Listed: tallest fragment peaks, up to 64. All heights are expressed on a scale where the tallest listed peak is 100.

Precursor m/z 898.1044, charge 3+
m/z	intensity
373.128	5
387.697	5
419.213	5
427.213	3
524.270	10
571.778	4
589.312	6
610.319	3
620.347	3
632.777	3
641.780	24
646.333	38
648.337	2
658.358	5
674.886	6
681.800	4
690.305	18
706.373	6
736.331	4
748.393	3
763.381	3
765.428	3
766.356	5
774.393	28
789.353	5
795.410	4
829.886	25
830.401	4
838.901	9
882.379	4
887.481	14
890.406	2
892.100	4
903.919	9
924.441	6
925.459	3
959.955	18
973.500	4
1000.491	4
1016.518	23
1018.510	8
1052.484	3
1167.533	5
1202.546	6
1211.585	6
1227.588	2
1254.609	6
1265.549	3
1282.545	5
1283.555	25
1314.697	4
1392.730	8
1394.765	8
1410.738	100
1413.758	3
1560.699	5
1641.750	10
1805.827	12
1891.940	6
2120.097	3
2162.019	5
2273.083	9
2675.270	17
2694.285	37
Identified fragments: 419.21 is y3 | 589.31 is y5 | 646.33 is y6 | 774.39 is y7 | 387.70 is y7++ | 887.48 is y8 | 1016.52 is y9 | 1410.74 is y13 | 763.38 is y14++ | 610.32 is b6 | 795.41 is b8 | 924.44 is b9 | 1167.53 is b11 | 1282.55 is b12 | 1805.83 is b17 | 648.34 is y12-H2O++ | 1392.73 is y13-H2O | 1265.55 is b12-NH3 | 1560.70 is b15-NH3 | 892.10 is parent-H2O+++ | 524.27 is int(PPTVE)
Likeliest peptide: LPPNTSNAEENDPPTVELQGGLM[+15.9949]PR 85%; or LPPNTSNAEENDPPTVELQGGLMP[+15.9949]R 5%
Positional isomers that this scan does not fully resolve.
Chemical formula: C113H182N32O42S
Calculated monoisotopic mass: 2691.2810 Da
Precursor mass error: +3.8 ppm
Cleavages seen: 11 of 24
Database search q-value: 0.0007
Source protein: Coagulation factor XIII A chain (F13A1, A0A8D0SF31)
Residues: 17-41

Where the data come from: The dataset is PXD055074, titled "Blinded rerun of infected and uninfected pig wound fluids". The sample was obtained from Sus scrofa domesticus. Conditions of this sample: material: wound fluid from dressing; time: 24 hours post infection (day 1); extract: endogenous peptides (30 kDa filtrate). Protease: trypsin. MS used: timsTOF HT.